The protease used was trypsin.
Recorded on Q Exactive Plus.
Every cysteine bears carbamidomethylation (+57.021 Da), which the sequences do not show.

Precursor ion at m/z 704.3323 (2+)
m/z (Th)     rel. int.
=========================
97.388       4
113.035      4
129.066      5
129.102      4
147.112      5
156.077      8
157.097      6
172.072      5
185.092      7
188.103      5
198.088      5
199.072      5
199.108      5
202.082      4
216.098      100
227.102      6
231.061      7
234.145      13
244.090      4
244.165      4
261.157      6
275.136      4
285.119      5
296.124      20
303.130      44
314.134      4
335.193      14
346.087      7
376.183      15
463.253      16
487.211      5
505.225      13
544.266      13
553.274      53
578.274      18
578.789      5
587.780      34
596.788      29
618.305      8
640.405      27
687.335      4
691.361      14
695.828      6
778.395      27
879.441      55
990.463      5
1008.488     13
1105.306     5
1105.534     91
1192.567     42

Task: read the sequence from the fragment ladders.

The precursor has m/z 704.3323 and charge 2+, which gives a neutral mass of 1406.650 Da.

Reading from the C-terminal end, the y series starts at water plus a proton (19.018):
y1 147.112: +128.094 = K
y2 234.145: +87.033 = S
y3 335.193: +101.048 = T
y4 463.253: +128.060 = Q
y5 578.274: +115.021 = D
y6 691.361: +113.087 = L/I
y7 778.395: +87.034 = S
y8 879.441: +101.046 = T
y9 1008.488: +129.047 = E
y10 1105.534: +97.046 = P
y11 1192.567: +87.033 = S
Gap between the last y ion and the whole peptide (MH+): 215.09 = a gap that fits N + T, or Q + S (order open)

Beginning at a proton (1.007), read the b ions from the N-terminus:
b2 216.098: +215.091 = a gap that fits N + T, or Q + S (order open)
b3 303.130: +87.032 = S

These steps get as far as <215.091>SPETSLDQTSK, leaving the gaps open. L stands for leucine or isoleucine, which have the same mass.

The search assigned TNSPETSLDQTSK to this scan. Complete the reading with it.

215.091 = TN (calculated 215.091)
Total: 1406.653 Da calculated, 1406.650 Da from the precursor.

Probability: 99%
Peak assignments:
216.098 b2
1105.534 y10
879.441 y8
553.274 y10²⁺
303.130 b3
1192.567 y11
587.780 y11-H2O²⁺
596.788 y11²⁺
778.395 y7
296.124 int. SPE-H2O
578.274 y5
463.253 y4
335.193 y3
691.361 y6
234.145 y2
544.266 y10-H2O²⁺
1008.488 y9
185.092 int. SP
695.828 p-NH3²⁺
227.102 int. PE
157.097 int. SP-CO
199.108 int. PE-CO
198.088 b2-H2O
199.072 b2-NH3
990.463 y9-H2O
147.112 y1
285.119 b3-H2O
188.103 a2
129.102 y1-H2O
314.134 int. SPE
202.082 int. NS
275.136 a3